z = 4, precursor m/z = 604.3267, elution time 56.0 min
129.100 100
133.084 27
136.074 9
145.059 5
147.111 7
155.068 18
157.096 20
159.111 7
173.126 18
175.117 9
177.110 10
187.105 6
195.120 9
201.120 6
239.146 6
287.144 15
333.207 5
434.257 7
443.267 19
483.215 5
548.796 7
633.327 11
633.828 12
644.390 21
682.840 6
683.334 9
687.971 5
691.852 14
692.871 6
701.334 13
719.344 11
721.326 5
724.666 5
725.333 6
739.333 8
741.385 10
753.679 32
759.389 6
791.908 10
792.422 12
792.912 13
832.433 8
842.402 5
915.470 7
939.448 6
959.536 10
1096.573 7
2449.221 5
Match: LSSKDSTITVGTQHSLDPLTSVK
How sure: 90%
Other possibilities: none close
PTMs: none | Formula: C103H176N28O38 | Precursor error: +3.2 ppm | Intensity explained: 48% | Bonds covered: 11 of 22 | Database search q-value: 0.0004
Matched peaks: y1-H2O = 129.100, y6 = 644.390, a2 = 173.126, y13^2+ = 691.852, b7-H2O = 701.334, b7 = 719.344, y15^2+ = 791.908, y9 = 959.536, y14^2+ = 741.385, y13-NH3^2+ = 683.334, b8 = 832.433, y1 = 147.111, y10 = 1096.573, y10^2+ = 548.796, y4 = 434.257, b9-H2O = 915.470, y13-H2O^2+ = 682.840, b2 = 201.120, y3 = 333.207

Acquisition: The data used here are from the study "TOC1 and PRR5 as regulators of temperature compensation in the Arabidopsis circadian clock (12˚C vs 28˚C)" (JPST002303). Origin (species): Arabidopsis thaliana. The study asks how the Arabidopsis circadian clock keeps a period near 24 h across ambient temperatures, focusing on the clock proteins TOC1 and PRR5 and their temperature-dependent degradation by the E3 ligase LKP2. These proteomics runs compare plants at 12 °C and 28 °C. The peptides result from digestion with trypsin. These are HCD spectra acquired on Orbitrap Exploris 480.